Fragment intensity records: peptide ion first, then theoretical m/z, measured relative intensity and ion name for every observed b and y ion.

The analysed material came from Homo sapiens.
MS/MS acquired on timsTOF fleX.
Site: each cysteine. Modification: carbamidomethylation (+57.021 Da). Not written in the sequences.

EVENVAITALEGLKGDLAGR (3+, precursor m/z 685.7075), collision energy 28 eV
571.272	53 "b5"
650.865	91 "y13^2+"
707.407	100 "y14^2+"
742.925	90 "y15^2+"
792.459	53 "y16^2+"
1015.553	63 "y10"
1300.722	22 "y13"

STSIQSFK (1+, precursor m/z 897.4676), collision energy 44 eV
276.119	100 "b3"
381.213	44 "y3"
389.203	34 "b4"
509.272	68 "y4"
604.294	9 "b6"
709.388	28 "y6"
751.362	68 "b7"

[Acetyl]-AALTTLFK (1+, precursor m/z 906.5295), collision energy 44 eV
298.176	58 "b3"
399.224	55 "b4"
407.265	78 "y3"
500.271	100 "b5"
508.313	35 "y4"
609.361	52 "y5"
613.356	11 "b6"
722.445	74 "y6"
760.424	44 "b7"
793.482	47 "y7"

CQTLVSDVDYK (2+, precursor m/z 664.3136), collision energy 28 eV
289.096	41 "b2"
310.176	45 "y2"
390.144	72 "b3"
503.228	37 "b4"
524.271	40 "y4"
602.297	61 "b5"
639.298	39 "y5"
689.329	33 "b6"
726.330	100 "y6"
804.356	20 "b7"
825.399	52 "y7"
903.424	35 "b8"
938.483	32 "y8"
1018.451	36 "b9"
1039.531	46 "y9"

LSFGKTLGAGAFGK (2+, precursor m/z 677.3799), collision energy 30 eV
405.213	26 "b4"
634.356	79 "b6"
821.452	24 "y9"
932.520	30 "b10"
949.547	35 "y10"
1006.568	100 "y11"
1153.636	9 "y12"
1207.647	18 "b13"

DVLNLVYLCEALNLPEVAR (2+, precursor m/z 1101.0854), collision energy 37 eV
246.156	42 "y2"
345.224	46 "y3"
442.230	39 "b4"
555.314	46 "b5"
571.320	80 "y5"
654.382	56 "b6"
684.404	34 "y6"
798.447	100 "y7"
817.445	33 "b7"
911.531	33 "y8"
930.529	44 "b8"
982.568	16 "y9"
1111.611	16 "y10"
1219.603	22 "b10"
1271.641	27 "y11"
1290.640	8 "b11"
1403.724	40 "b12"
1547.789	32 "y13"
1630.851	41 "b14"

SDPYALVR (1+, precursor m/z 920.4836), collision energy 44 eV
458.309	22 "y4"
463.182	19 "b4"
534.219	28 "b5"
647.304	15 "b6"
718.425	100 "y6"
746.372	28 "b7"

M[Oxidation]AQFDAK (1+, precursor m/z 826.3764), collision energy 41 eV
333.177	48 "y3"
347.138	85 "b3"
480.245	35 "y4"
494.207	63 "b4"
608.304	100 "y5"
609.234	28 "b5"
680.271	39 "b6"

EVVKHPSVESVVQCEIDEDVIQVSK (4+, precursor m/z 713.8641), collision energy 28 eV
234.145	32 "y2"
574.356	36 "y5"
593.341	34 "b5"
596.322	58 "b11^2+"
645.856	100 "b12^2+"
673.424	26 "y6"
709.886	89 "b13^2+"
788.451	46 "y7"
854.422	100 "b15^2+"
910.964	80 "b16^2+"
917.494	46 "y8"
1032.521	91 "y9"
1090.512	35 "b19^2+"
1145.605	52 "y10"
1191.637	65 "b11"
1274.647	34 "y11"